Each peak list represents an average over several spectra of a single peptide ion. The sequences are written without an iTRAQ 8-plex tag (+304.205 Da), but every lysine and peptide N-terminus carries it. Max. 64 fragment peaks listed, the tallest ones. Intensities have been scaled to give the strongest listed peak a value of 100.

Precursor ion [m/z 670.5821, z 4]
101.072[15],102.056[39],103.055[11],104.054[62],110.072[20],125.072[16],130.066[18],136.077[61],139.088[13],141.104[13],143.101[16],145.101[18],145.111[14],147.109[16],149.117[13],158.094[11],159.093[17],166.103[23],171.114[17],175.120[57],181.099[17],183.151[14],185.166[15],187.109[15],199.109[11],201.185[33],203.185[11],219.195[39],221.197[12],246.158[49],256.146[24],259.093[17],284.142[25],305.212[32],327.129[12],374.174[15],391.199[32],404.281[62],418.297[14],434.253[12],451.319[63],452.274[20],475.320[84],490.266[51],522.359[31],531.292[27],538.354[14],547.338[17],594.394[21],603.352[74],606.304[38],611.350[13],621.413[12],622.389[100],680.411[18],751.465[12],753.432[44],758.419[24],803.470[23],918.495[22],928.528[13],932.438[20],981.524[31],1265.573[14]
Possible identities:
- VAFMPWN(deam)GYNFEDSILVSER - good
- VAFMPWNGYN(deam)FEDSILVSER - speculative
Bonds covered: 10 of 19 | From protein: DNA-directed RNA polymerase subunit beta (rpoB, P0A8V2) | Order not shown by the fragments: P5-E12, S14-I15, S18-E19
Fragment ions (top candidate): b3 622.389; b2 475.320; y5 603.352; immonium M 104.054; b1 404.281; immonium Y 136.077; y1 175.120; y4 490.266; b4 753.432; immonium E 102.056; cleaved tag 305.212; y3 391.199; internal PW 284.142; internal PW-CO 256.146; y7 803.470; y8 918.495; a3 594.394; immonium W 159.093; y3-NH3 374.174; internal VS 187.109; y1-NH3 158.094

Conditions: This sample is of Escherichia coli origin. Fragmentation used: HCD.